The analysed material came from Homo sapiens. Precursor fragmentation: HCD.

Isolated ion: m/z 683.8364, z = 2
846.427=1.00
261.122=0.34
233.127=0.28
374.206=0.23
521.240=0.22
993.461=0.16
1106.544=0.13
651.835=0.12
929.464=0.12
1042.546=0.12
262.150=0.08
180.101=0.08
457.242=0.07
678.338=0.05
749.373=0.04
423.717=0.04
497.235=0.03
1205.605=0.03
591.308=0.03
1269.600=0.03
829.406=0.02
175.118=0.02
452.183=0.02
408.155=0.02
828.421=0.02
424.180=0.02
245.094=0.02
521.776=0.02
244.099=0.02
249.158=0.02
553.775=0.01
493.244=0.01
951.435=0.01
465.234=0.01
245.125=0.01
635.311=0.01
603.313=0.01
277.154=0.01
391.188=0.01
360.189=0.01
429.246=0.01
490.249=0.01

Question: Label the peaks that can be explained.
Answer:
* 175.118 = y(1)
* 233.127 = a(2)
* 245.094 = internal-M[+15.9949]P
* 245.125 = y(2)-NH3
* 249.158 = internal-YL-CO
* 261.122 = b(2)
* 262.150 = y(2)
* 277.154 = internal-YL
* 374.206 = b(3)
* 391.188 = y(3)
* 423.717 = y(8)^2+
* 457.242 = b(4)-CH4SO
* 465.234 = y(9)-CH4SO^2+
* 493.244 = a(4)
* 497.235 = y(9)^2+
* 521.240 = b(4)
* 521.776 = y(10)-CH4SO^2+
* 553.775 = y(10)^2+
* 591.308 = y(5)
* 603.313 = y(11)-CH4SO^2+
* 635.311 = y(11)^2+
* 651.835 = parent-CH4SO^2+
* 678.338 = y(6)
* 749.373 = y(7)
* 828.421 = y(8)-H2O
* 829.406 = y(8)-NH3
* 846.427 = y(8)
* 929.464 = y(9)-CH4SO
* 993.461 = y(9)
* 1042.546 = y(10)-CH4SO
* 1106.544 = y(10)
* 1205.605 = y(11)-CH4SO
* 1269.600 = y(11)

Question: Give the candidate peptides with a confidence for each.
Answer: PYLM[+15.9949]PASSLESR
Probability correct: 0.99
Could also be: -

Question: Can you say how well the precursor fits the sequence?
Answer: The calculated m/z equals 683.8372; accordingly, the error equals -1.2 ppm.

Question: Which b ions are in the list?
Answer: b2, b3 and b4.

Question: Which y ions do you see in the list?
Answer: y1, y2, y3, y5, y6, y7, y8, y9, y10 and y11.